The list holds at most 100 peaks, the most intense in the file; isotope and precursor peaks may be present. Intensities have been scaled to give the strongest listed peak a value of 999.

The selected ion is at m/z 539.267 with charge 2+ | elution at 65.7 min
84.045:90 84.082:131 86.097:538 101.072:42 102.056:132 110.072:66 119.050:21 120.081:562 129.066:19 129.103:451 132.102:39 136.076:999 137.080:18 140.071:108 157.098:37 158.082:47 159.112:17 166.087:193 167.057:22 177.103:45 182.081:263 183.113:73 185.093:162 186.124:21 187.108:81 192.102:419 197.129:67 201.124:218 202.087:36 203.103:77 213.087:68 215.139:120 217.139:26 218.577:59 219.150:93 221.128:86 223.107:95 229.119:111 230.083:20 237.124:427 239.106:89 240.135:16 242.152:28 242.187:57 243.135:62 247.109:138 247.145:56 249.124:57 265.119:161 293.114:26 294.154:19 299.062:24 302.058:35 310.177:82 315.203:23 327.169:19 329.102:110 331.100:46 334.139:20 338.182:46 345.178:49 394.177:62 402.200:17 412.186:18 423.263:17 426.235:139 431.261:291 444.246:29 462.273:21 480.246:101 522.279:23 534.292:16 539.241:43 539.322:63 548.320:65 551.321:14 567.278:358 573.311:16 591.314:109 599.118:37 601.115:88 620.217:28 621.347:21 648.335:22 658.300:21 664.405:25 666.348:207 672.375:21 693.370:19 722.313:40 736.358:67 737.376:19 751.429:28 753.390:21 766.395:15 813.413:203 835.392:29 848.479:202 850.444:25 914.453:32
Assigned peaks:
166.087,y1
223.107,y2
480.246,y4
567.278,y5
666.348,y6
813.413,y7
914.453,y8
265.119,b2
412.186,b3
334.139,y3-H2O
648.335,y6-H2O
247.109,b2-H2O
394.177,b3-H2O
237.124,a2
315.203,int(VSK)
327.169,int(SKE-H2O)
345.178,int(SKE)
402.200,int(SKEG)
444.246,int(VSKE)
462.273,int(FVSK)
84.045,imm. E-H2O
84.082,imm. K-NH3
102.056,imm. E
120.081,imm. F
136.076,imm. Y
137.080,imm. Y iso1
Peptide matches: {"YTFVSKEGF": "firm"}
Chemical formula: C52H72N10O15; Intensity explained: 42%; Backbone bonds with an ion: 7 of 8; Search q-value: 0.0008; Protein match: PACRG-like protein (PACRGL, Q8N7B6); Residues: 131-139; Protein's organism: Homo sapiens; Neutral mass: 1076.519 Da

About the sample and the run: The sample analysed here came from Homo sapiens. Recorded for this sample: extract: MHC class I immunoprecipitated peptides. The experiment did not involve protease digestion of the sample. What were the spectra measured on? orbitrap.